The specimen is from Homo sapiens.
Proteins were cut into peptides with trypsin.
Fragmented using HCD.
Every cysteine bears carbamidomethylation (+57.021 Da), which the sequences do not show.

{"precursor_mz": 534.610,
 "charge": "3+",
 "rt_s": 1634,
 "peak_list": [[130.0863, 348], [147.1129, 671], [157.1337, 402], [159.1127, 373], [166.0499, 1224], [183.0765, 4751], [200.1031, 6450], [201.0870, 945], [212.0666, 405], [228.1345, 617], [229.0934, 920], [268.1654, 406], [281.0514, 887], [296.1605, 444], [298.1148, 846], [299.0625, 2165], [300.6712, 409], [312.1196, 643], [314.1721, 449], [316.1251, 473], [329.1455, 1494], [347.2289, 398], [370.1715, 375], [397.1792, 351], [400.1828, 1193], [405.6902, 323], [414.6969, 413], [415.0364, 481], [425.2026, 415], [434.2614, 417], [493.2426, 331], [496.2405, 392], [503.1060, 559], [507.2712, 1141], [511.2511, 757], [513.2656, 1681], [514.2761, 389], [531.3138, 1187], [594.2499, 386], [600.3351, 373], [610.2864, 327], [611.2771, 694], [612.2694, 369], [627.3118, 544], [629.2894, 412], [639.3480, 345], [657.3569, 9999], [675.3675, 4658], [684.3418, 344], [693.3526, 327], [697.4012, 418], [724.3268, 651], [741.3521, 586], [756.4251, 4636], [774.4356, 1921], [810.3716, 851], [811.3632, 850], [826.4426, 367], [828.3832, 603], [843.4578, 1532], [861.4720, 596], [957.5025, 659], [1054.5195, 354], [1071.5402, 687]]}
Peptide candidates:
- AQEAINNSVGSPSSIK [almost certain, 99%]
Mods: none
Intensity explained: 78%
Backbone bonds with an ion: 12 of 15
Protein match: Outer dynein arm-docking complex subunit 4 (ODAD4, Q96NG3)
Taxon: Homo sapiens
Neutral mass: 1600.808 Da
Residues the ladder does not order: A1-Q2, G10-S11, S14-I15
Matched peaks: {"y1": 147.1129, "y3": 347.2289, "y4": 434.2614, "y5": 531.3138, "y7": 675.3675, "y8": 774.4356, "y9": 861.4720, "b2": 200.1031, "b3": 329.1455, "b4": 400.1828, "b5": 513.2656, "b6": 627.3118, "b7": 741.3521, "b8": 828.3832, "y1-17": 130.0863, "y6-18": 600.3351, "y6-18(2+)": 300.6712, "y7-18": 657.3569, "y8-18": 756.4251, "y9-18": 843.4578, "y10-18": 957.5025, "y11-18": 1071.5402, "y14-17(2+)": 693.3526, "b2-17": 183.0765, "b3-17": 312.1196, "b5-17": 496.2405, "b6-17": 610.2864, "b7-17": 724.3268, "b8-18": 810.3716, "b8-17": 811.3632, "int EA": 201.0870, "int IN": 228.1345, "int NN": 229.0934, "int EAI-18": 296.1605, "int NNS-18": 298.1148, "int EAI": 314.1721, "int NNS": 316.1251}